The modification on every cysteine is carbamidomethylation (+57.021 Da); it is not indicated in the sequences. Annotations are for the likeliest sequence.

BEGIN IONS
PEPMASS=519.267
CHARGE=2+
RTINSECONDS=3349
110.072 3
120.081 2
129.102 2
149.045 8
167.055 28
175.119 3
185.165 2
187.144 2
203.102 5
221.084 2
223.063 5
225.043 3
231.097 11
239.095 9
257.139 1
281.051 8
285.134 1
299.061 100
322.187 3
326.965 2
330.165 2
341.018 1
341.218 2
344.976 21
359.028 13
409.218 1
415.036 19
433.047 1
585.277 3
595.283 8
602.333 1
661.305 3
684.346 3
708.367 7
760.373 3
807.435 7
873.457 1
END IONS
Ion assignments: 120.081 imm F | 175.119 y1 | 203.102 a2 | 231.097 b2 | 322.187 y2 | 330.165 b3 | 409.218 y3 | 595.283 y5 | 708.367 y6 | 807.435 y7
Putative IDs: {"TEVLGESFR": "confident"}
Mods: none; Theoretical neutral mass: 1036.5189 Da; Backbone bonds with an ion: 6 of 8; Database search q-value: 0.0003; Taxon: Phaffia rhodozyma; Observed mass: 1036.519 Da; Residues the ladder does not order: T1-E2, G5-E6

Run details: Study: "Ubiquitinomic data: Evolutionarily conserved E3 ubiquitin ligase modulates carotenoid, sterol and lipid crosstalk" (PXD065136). Sample origin: Phaffia rhodozyma. Experimental condition: strain: CBS 6938; material: cells; time: 12 h culture; extract: K-ε-GG ubiquitin remnant peptide enrichment. The peptides come from proteins digested with trypsin. Peptides were fragmented with HCD and the spectra were recorded on Q Exactive HF-X.